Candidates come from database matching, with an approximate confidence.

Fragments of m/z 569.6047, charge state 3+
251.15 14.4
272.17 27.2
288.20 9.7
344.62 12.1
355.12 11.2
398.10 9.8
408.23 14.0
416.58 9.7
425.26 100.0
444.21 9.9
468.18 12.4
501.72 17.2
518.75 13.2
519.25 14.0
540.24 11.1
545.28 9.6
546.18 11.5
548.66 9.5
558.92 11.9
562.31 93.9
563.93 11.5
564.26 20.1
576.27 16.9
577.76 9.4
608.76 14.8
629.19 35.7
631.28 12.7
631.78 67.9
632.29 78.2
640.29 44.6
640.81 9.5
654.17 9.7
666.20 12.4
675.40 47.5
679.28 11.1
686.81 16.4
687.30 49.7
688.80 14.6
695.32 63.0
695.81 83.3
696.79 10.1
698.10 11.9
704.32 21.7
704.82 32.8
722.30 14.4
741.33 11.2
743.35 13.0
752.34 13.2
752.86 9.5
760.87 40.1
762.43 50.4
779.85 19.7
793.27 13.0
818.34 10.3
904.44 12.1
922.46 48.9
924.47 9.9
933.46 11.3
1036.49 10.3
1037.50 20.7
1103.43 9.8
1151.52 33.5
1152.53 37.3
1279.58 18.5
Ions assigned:
  288.20 y2
  425.26 y3
  562.31 y4
  675.40 y5
  762.43 y6
  922.46 y7
  1036.49 y8
  518.75 y8^2+
  1151.52 y9
  576.27 y9^2+
  1279.58 y10
  640.29 y10^2+
  704.32 y11^2+
  760.87 y12^2+
  408.23 y3-NH3
  545.28 y4-NH3
  904.44 y7-H2O
  631.28 y10-H2O^2+
  631.78 y10-NH3^2+
  695.32 y11-H2O^2+
  695.81 y11-NH3^2+
  752.34 y12-NH3^2+
  272.17 a2
  563.93 precursor-NH3^3+
  251.15 LH internal
  519.25 y8^2+ isotope
  632.29 y10-NH3^2+ isotope
  704.82 y11^2+ isotope
Best hit: WLQQDNC[+57.0215]SLHHLR
Match confidence: high, 99%
Chemical formula: C73H111N25O21S
Monoisotopic mass: 1705.8107 Da
Intensity explained: 65%
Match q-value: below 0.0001
Peptide ends: one end was not made by the enzyme
Order not fixed by the main ion series: L12-R13

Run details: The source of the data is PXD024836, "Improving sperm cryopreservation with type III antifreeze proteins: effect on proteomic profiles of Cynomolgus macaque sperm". Sample details: organism: Macaca fascicularis; material: sperm. Protein digestion was performed with trypsin. The instrument used was timsTOF Pro.